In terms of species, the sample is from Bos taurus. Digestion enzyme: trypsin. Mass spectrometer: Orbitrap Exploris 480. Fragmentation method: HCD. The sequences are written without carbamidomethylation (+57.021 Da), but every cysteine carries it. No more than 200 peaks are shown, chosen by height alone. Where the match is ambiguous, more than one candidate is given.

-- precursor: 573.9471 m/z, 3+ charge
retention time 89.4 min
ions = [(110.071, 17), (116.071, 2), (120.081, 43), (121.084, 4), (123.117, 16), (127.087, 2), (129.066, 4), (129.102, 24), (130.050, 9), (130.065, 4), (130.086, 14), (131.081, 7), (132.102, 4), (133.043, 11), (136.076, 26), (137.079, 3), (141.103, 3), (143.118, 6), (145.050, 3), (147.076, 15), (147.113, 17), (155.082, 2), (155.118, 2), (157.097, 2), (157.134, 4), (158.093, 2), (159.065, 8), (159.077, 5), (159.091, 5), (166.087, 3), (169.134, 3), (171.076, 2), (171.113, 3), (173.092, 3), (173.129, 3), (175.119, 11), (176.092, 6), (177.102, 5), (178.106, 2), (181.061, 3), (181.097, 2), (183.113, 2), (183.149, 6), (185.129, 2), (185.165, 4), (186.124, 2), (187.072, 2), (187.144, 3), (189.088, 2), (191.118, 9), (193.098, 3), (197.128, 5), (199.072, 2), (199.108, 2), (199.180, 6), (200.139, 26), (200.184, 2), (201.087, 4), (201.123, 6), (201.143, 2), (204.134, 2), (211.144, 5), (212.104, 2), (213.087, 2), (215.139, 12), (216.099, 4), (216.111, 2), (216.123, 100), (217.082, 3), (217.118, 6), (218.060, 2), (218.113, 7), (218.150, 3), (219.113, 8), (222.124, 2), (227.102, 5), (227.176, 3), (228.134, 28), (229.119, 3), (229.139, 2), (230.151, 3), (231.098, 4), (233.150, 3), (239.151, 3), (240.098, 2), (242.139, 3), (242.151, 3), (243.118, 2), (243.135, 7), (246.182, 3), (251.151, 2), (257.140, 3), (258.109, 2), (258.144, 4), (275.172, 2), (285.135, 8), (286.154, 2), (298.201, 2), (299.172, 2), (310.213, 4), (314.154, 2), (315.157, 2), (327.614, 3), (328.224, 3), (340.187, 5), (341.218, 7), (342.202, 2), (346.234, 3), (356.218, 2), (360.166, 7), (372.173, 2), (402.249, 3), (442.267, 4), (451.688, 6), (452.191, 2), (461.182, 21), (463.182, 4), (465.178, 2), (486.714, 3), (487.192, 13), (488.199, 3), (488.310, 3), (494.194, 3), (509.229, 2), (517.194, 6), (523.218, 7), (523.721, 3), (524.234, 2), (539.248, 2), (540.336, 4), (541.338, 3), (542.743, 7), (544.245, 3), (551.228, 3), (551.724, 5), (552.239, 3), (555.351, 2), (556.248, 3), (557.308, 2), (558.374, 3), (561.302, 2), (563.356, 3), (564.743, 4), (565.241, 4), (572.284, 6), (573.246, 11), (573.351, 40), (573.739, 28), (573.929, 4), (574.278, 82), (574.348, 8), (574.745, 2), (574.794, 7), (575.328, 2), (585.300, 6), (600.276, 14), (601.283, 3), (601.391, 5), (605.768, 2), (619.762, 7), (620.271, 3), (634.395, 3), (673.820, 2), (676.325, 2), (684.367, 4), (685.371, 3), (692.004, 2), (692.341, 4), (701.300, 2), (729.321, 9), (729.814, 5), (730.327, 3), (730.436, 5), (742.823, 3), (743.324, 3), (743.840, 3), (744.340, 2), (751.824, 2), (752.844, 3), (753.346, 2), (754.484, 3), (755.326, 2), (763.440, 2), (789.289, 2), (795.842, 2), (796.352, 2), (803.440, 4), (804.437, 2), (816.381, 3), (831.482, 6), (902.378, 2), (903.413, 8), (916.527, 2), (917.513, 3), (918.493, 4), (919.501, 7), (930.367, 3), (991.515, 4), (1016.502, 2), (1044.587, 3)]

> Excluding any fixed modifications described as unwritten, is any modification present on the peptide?
The answer is no.

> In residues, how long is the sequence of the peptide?
It contains 14 residues.

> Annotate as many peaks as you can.
y1 +K 147.113, y2 +V 246.182, y4 +EL 488.310, y5 +L 601.391, y6 +E 730.436, y7 +T 831.482, y8 +C 991.515, b2 +HF 285.135, b4 +SD 487.192, b5 +L 600.276, b6 +E 729.321, y1-18 129.102, y1-17 130.086, a2 257.140, a5 572.284, int(ELV) 342.202, int(LEL) 356.218, imm H 110.071, imm F 120.081, imm C(cam) 133.043, imm F iso1 121.084, b4 iso1 488.199, b5 iso1 601.283, b6 iso1 730.327

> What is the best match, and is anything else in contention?
1. HFSDLECTELELVK: 0.99

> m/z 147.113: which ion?
m/z 147.113 is identified as y1, representing the last residue (K), charge 1+.

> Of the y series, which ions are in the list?
y1, y2, y4, y5, y6, y7 and y8.